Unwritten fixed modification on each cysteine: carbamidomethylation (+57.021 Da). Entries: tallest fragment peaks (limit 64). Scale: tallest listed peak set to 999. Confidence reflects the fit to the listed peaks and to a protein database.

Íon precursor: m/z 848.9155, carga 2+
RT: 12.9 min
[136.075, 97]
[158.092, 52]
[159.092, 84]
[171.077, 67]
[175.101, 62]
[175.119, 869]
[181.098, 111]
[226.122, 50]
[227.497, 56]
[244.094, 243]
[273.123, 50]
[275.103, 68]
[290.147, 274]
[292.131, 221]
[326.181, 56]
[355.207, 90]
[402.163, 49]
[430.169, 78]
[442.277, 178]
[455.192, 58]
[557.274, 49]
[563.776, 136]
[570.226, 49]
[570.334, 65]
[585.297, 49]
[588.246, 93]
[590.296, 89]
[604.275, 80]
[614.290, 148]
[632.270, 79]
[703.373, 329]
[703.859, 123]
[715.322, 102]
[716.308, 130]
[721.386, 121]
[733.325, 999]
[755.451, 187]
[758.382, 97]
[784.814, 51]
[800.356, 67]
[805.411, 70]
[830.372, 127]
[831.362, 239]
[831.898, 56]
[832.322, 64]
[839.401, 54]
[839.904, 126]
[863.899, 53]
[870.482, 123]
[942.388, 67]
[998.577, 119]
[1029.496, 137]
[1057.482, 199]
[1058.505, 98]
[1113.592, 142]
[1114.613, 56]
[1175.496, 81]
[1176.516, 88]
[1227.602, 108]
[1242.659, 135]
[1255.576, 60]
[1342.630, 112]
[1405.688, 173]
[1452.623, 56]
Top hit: YQYEDKDGKQPLGR
Certainty: confident, 99%
PTMs: none; Elemental formula: C74H113N21O25; Calculated mass: 1695.8216 Da; Precursor error: -3.1 ppm; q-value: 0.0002
Explained peaks:
| m/z | ion |
|---|---|
| 136.075 | imm(Y) |
| 158.092 | y1-17 |
| 175.119 | y1 |
| 275.103 | b2-17 |
| 292.131 | b2 |
| 442.277 | y4 |
| 455.192 | b3 |
| 570.334 | y5 |
| 755.451 | y7 |
| 758.382 | y13-18(2+) |
| 839.904 | parent-18(2+) |
| 870.482 | y8 |
| 942.388 | b7 |
| 998.577 | y9 |
| 1113.592 | y10 |
| 1242.659 | y11 |
| 1255.576 | b10 |
| 1405.688 | y12 |

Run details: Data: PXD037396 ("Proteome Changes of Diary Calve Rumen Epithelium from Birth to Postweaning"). Taxon: Bos taurus. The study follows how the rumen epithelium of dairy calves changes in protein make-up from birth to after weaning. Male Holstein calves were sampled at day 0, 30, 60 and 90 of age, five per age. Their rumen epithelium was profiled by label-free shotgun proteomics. Rumen epithelium ground in liquid nitrogen, lysed in urea buffer, reduced, alkylated, acetone precipitated, trypsin digested and C18 desalted. Label-free nanoLC-MS/MS on a C18 column with a Q Exactive HF, data-dependent top-40 HCD. Digestion enzyme: trypsin. Instrument: Q Exactive HF (fragmentation by HCD).